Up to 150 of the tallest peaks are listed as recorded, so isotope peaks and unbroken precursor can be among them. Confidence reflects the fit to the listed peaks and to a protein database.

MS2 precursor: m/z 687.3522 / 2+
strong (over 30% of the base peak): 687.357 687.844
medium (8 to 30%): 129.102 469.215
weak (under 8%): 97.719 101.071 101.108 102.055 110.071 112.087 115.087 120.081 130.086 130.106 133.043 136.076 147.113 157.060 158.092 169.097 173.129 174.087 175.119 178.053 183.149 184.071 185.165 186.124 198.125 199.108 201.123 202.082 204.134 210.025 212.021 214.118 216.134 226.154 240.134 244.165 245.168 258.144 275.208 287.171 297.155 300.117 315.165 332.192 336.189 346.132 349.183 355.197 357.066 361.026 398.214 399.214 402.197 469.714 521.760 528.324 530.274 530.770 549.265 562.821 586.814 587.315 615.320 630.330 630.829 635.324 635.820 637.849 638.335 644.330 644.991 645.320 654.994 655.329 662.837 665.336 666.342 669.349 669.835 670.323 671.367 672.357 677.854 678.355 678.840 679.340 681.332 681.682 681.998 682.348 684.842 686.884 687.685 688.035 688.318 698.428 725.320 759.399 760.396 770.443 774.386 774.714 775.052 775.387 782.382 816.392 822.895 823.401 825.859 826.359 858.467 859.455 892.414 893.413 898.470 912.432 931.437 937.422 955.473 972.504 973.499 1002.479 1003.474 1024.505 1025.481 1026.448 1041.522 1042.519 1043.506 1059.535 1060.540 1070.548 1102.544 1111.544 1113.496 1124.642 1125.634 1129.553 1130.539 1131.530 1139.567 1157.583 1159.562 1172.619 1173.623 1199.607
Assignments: {"147.11": "y1", "244.17": "y2", "528.32": "y4", "698.43": "y6", "858.47": "y7", "972.50": "y8", "1059.54": "y9", "530.27": "y9^2+", "1172.62": "y10", "586.81": "y10^2+", "630.33": "y11^2+", "202.08": "b2", "315.17": "b3", "402.20": "b4", "1002.48": "b9", "1130.54": "b10", "129.10": "y1-H2O", "130.09": "y1-NH3", "226.15": "y2-H2O", "355.20": "y3-NH3", "955.47": "y8-NH3", "1041.52": "y9-H2O", "1042.52": "y9-NH3", "521.76": "y9-NH3^2+", "184.07": "b2-H2O", "297.16": "b3-H2O", "174.09": "a2", "287.17": "a3", "1102.54": "a10", "678.84": "precursor-NH3^2+", "687.36": "precursor^2+", "101.07": "imm. Q", "101.11": "imm. K", "112.09": "imm. R-NH3", "133.04": "imm. C(cam)", "130.11": "y1-H2O isotope", "245.17": "y2 isotope", "530.77": "y9^2+ isotope", "587.32": "y10^2+ isotope", "630.83": "y11^2+ isotope", "679.34": "precursor-NH3^2+ isotope", "973.50": "y8 isotope", "1003.47": "b9 isotope", "1043.51": "y9-NH3 isotope", "1060.54": "y9 isotope", "1131.53": "b10 isotope", "1173.62": "y10 isotope"}
Candidate: NSLSNC(cam)GIRQPK
P(correct): 0.99
Modifications: carbamidomethylation on C6; Elemental formula: C55H96N20O19S; Monoisotopic mass: 1372.6881 Da; Intensity explained: 53%; Protein: Ribonuclease 3 (Drosha, Q5HZJ0); Residues: 914-925; Organism: Mus musculus; Measured neutral mass: 1372.690 Da; Stretches of unproven order: G7-I8

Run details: The sample under study is from Mus musculus. Experimental condition: strain: E14TG2a embryonic stem cells; material: nuclear extract; genotype: control (no tagged E2F6); treatment: anti-HA immunoprecipitation. Instrument used: Q Exactive Plus.